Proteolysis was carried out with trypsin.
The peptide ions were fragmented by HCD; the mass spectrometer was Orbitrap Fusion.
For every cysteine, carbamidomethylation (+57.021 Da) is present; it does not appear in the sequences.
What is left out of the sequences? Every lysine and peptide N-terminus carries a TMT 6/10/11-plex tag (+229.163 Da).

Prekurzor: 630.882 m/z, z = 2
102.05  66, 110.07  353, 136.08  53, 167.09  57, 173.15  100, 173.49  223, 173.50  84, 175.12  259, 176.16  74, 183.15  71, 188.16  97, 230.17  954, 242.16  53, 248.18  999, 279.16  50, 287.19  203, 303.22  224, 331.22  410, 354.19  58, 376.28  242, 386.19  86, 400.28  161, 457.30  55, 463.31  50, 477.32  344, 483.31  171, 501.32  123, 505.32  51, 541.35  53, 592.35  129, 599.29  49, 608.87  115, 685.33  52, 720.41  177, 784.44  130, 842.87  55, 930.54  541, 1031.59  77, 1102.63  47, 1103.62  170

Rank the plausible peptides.
1. TPIQDTK | 98%

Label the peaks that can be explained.
230.17 cleaved tag | 930.54 y6 | 331.22 b1 | 477.32 y2 | 376.28 y1 | 303.22 a1 | 720.41 y4 | 400.28 a2 | 784.44 b5 | 592.35 y3 | 541.35 b3